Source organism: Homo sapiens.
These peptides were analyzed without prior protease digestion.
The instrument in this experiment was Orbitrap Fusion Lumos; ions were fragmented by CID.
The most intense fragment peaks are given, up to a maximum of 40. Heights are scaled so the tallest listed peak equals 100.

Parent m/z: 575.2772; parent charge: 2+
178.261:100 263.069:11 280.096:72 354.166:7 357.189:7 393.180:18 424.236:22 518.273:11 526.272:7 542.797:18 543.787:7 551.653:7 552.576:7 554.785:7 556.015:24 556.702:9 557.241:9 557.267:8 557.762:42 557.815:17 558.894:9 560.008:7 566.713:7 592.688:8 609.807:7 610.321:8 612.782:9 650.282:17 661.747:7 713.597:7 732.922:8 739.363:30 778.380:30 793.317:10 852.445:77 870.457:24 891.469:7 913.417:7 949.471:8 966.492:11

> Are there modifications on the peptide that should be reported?
Yes, this peptide carries oxidation on M9.

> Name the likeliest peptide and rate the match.
EEIKQEINM(+15.99) - confident, 99%

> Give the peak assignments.
b7-H2O 852.445
y2 280.096
b6-H2O 739.363
y6 778.380
b7 870.457
y3 393.180
y5 650.282
b8-H2O 966.492
y2-NH3 263.069
b5-H2O 610.321
y7 891.469
b3-H2O 354.166

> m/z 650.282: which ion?
Peak m/z 650.282 -> y5: the last 5 residues (QEINM), charge 1+.

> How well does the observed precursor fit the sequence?
The expected m/z is 575.2764, making the error +1.3 ppm.

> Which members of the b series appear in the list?
b7.

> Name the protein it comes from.
TRAF2 and NCK-interacting protein kinase (TNIK, Q9UKE5), residues 64 to 72; number of other genes with the same peptide: 1.